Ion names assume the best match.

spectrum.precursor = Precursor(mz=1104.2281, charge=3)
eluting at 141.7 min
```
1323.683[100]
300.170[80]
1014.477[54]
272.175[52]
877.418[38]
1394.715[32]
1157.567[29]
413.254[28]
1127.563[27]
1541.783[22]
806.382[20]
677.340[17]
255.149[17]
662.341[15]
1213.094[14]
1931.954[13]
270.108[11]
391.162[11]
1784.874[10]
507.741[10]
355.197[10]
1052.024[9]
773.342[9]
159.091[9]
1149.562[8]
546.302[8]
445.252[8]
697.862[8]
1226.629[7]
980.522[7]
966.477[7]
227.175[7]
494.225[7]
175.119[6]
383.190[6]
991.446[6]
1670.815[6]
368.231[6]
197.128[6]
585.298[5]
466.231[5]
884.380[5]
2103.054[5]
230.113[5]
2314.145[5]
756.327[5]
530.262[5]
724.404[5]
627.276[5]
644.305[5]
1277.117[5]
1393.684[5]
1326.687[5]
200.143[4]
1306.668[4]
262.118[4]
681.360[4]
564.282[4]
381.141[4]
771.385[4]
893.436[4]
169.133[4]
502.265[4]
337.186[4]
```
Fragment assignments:
m/z 1323.683: y12
m/z 300.170: b2
m/z 1014.477: y9
m/z 272.175: a2
m/z 877.418: y8
m/z 1394.715: y13
m/z 1157.567: y21(2+)
m/z 413.254: b3
m/z 1127.563: y10
m/z 1541.783: y14
m/z 806.382: y7
m/z 677.340: y6
m/z 662.341: y12(2+)
m/z 1213.094: y22-17(2+)
m/z 1931.954: y17
m/z 270.108: internal-PDG
m/z 391.162: internal-FNE
m/z 1784.874: y16
m/z 507.741: y9(2+)
m/z 159.091: immonium W
m/z 546.302: y5
m/z 445.252: y4
m/z 697.862: y13(2+)
m/z 1226.629: y11
m/z 980.522: b8-17
m/z 966.477: y17(2+)
m/z 227.175: internal-LI
m/z 175.119: y1
m/z 383.190: internal-PDGI
m/z 1670.815: y15
m/z 197.128: internal-PV
m/z 230.113: internal-TQ
m/z 2314.145: y21
m/z 530.262: internal-PDGIF
m/z 724.404: b6-17
m/z 644.305: internal-PDGIFN
m/z 1277.117: y23-17(2+)
m/z 1306.668: y12-17
m/z 262.118: internal-FN
m/z 564.282: y10(2+)
m/z 169.133: internal-PV-28
Best hit: WLILNTQQPDGIFNEFAPVIHAEMTGNVR [near certain]
Mods: none; Formula: C150H228N40O43S; Precursor error: +0.6 ppm; Explained intensity: 84%; Precursor neutral mass: 3309.662 Da; Order taken from the database: W1-L2, L4-Q8, P9-I12, G26-V28

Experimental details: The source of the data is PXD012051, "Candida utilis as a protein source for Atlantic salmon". In terms of species, the sample is from Salmo salar. The digestion used trypsin. The instrument in this experiment was Q Exactive.